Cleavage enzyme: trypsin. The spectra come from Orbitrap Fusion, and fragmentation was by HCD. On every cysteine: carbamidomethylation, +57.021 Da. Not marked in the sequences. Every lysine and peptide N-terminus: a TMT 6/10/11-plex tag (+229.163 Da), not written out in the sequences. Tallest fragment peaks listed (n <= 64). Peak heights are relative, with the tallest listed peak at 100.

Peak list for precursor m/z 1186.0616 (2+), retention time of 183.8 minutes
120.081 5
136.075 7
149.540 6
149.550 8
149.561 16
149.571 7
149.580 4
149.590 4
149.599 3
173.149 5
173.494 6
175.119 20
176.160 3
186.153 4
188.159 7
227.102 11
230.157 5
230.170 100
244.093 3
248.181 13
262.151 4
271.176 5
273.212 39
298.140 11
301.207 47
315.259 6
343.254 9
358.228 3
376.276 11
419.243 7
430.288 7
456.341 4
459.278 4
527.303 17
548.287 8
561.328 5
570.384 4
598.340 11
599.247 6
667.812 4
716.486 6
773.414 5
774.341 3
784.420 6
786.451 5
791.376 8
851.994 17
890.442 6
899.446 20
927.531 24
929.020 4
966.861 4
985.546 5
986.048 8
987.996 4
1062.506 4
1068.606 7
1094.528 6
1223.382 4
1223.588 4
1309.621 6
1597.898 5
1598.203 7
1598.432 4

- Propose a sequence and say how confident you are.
  APEAWDYSQGFVNEEMIR (high)

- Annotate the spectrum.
  120.081 immonium F; 136.075 immonium Y; 175.119 y1; 230.170 cleaved tag; 271.176 y2-NH3; 273.212 a1; 298.140 int. PEA; 301.207 b1; 419.243 y3; 527.303 b3; 548.287 y4; 598.340 b4; 599.247 int. PEAWD; 774.341 y6-NH3; 784.420 b5; 791.376 y6; 890.442 y7; 899.446 b6; 1062.506 b7; 1094.528 y9; 1309.621 y11

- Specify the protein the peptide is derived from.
  NADH-cytochrome b5 reductase 3 (CYB5R3, P83686), residues 213 to 230; number of other genes with the same peptide: 3.